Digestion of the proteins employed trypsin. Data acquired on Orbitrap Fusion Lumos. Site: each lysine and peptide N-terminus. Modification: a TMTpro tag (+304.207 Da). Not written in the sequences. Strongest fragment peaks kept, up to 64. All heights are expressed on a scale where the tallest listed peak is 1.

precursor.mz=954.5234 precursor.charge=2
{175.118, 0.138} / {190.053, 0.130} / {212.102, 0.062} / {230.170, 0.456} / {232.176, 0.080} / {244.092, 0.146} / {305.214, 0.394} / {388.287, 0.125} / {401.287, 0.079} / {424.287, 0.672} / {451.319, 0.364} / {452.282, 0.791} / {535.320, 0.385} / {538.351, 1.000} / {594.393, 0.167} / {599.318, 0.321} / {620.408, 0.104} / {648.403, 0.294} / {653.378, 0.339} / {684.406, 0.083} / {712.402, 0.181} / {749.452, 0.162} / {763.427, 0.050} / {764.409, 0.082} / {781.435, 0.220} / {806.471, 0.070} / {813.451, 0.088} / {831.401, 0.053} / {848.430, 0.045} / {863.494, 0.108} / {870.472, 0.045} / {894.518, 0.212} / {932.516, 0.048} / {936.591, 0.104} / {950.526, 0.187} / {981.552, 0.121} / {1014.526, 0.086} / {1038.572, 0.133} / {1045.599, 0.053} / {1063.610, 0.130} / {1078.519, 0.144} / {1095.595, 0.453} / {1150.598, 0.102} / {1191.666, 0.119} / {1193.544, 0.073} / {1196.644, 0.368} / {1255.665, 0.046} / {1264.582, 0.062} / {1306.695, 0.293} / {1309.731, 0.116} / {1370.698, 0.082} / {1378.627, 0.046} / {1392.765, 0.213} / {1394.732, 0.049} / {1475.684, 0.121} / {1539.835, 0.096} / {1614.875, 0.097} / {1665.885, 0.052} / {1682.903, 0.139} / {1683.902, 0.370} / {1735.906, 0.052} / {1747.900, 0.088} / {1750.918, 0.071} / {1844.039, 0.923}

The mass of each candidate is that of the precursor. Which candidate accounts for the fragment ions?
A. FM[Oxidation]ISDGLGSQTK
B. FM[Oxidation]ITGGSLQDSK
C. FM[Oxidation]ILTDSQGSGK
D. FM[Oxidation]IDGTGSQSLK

B, FM[Oxidation]ITGGSLQDSK. Match counts for b and y ions: 6 for A, 18 for B, 6 for C and 6 for D.

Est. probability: 99%
What each peak is: 451.319 = y1 | 538.351 = y2 | 653.378 = y3 | 781.435 = y4 | 894.518 = y5 | 981.552 = y6 | 1038.572 = y7 | 1095.595 = y8 | 1196.644 = y9 | 1309.731 = y10 | 452.282 = b1 | 599.318 = b2 | 712.402 = b3 | 813.451 = b4 | 870.472 = b5 | 1014.526 = b7 | 1255.665 = b9 | 1370.698 = b10 | 763.427 = y4-H2O | 764.409 = y4-NH3 | 1392.765 = y11-CH4SO | 535.320 = b2-CH4SO | 648.403 = b3-CH4SO | 749.452 = b4-CH4SO | 806.471 = b5-CH4SO | 863.494 = b6-CH4SO | 950.526 = b7-CH4SO | 1063.610 = b8-CH4SO | 1191.666 = b9-CH4SO | 1306.695 = b10-CH4SO | 424.287 = a1 | 684.406 = a3 | 244.092 = internal-QD | 305.214 = intact tag